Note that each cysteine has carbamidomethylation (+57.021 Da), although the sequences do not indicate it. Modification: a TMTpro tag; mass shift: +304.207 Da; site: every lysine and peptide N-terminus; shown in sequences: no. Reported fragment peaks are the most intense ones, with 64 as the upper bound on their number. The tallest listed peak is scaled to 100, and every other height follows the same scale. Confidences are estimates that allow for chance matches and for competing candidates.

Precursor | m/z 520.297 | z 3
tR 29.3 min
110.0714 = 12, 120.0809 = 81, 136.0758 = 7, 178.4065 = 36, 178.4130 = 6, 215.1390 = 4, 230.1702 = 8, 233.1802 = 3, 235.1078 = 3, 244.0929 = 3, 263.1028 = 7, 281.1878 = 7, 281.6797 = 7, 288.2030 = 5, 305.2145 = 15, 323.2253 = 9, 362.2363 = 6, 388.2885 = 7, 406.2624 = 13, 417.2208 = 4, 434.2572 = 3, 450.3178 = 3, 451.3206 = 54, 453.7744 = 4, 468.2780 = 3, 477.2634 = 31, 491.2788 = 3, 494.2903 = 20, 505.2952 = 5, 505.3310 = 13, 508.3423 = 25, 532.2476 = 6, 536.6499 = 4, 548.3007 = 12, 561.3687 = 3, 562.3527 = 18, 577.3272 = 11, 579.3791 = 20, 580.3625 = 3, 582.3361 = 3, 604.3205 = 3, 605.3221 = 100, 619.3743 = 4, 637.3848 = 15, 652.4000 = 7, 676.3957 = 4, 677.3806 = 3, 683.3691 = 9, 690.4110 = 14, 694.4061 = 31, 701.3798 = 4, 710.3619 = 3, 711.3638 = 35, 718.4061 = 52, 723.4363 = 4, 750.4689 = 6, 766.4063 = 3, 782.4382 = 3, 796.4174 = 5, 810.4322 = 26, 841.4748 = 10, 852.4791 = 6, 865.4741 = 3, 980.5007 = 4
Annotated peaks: 451.3206 is y1 +K, 579.3791 is y2 +Q, 694.4061 is y3 +D, 841.4748 is y4 +F, 362.2363 is b1 +G, 477.2634 is b2 +D, 605.3221 is b3 +Q, 718.4061 is b4 +L, 865.4741 is b5 +F, 980.5007 is b6 +D, 561.3687 is y2-H2O, 562.3527 is y2-NH3, 281.6797 is y2-NH3^2+, 676.3957 is y3-H2O, 677.3806 is y3-NH3, 701.3798 is b4-NH3, 577.3272 is a3, 690.4110 is a4, 235.1078 is FD-CO internal, 244.0929 is DQ internal, 263.1028 is FD internal, 120.0809 is imm(F), 305.2145 is whole tag
Hits:
1. GDQLFDQK 0.99
Formula: C57[13C]14H113N13[15N]4O21; Intensity explained: 58%; Bond coverage: 7 of 7; Protein match: Transcription termination factor 2 (TTF2, Q9UNY4); Position in protein: 159-166; Taxon: Homo sapiens; Measured neutral mass: 1557.869 Da; Residues whose order the peaks leave open: none
Looks chimeric with: ADGYVLEGK (3+), giving 491.2788 is b2, 508.3423 is y2, 548.3007 is b3, 637.3848 is y3, 711.3638 is b4, 750.4689 is y4, 810.4322 is b5

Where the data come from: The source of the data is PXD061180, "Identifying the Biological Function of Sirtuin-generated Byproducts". The sample was obtained from Homo sapiens. Sample details: strain: HCT116; material: cell lysate; extract: soluble fraction after 48-58 °C heat gradient; multiplexed treatments: water control, O-acetyl-ADP-ribose, ADP-ribose, nicotinamide, NAD, AMP (1 mM each). The digestion used trypsin. MS/MS on Orbitrap Fusion Lumos, fragmentation by HCD.